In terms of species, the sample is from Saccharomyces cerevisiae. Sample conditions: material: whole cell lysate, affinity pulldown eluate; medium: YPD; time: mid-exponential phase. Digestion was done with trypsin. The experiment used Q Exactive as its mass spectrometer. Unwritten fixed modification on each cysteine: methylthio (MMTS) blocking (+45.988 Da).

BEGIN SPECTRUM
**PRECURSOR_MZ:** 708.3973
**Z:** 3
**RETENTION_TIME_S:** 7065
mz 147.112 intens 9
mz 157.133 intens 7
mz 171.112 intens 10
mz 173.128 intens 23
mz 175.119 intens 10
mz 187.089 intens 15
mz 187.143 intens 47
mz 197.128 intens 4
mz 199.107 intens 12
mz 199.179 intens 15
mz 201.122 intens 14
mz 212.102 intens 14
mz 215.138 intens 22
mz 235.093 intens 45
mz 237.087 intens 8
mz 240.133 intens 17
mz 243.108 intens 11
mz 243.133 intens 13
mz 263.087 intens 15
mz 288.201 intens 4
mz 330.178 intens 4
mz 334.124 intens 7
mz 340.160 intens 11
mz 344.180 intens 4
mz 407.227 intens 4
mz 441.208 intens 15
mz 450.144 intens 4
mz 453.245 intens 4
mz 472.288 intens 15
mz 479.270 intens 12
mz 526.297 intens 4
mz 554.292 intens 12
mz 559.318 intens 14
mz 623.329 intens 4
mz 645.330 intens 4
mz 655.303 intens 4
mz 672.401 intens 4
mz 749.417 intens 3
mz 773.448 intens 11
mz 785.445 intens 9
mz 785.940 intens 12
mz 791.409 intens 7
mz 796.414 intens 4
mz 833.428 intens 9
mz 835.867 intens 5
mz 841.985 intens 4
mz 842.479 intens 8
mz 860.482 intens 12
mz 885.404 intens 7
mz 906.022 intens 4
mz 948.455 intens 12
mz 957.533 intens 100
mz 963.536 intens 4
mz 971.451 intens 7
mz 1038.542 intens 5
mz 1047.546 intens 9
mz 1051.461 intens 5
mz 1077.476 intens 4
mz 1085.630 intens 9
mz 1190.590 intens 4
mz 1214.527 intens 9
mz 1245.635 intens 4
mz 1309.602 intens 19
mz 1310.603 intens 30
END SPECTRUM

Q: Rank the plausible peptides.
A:
1. TPNQIIELEKPSTLSPLSR, probability 99%

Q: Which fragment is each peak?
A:
m/z 171.112: a2
m/z 175.119: y1
m/z 199.107: b2
m/z 340.160: int(PNQ)
m/z 441.208: b4
m/z 453.245: int(PNQI)
m/z 472.288: y4
m/z 479.270: y9++
m/z 526.297: a5
m/z 554.292: b5
m/z 559.318: y5
m/z 672.401: y6
m/z 773.448: y7
m/z 785.445: y14++
m/z 785.940: y14++ isotope
m/z 796.414: b7
m/z 841.985: y15++
m/z 842.479: y8-H2O
m/z 860.482: y8
m/z 906.022: y16++
m/z 957.533: y9
m/z 1038.542: b9
m/z 1085.630: y10

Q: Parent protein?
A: Protein STE5 (STE5, P32917), residues 29 to 47.

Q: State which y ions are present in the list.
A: y1, y4, y5, y6, y7, y8, y9, y10, y14, y15 and y16.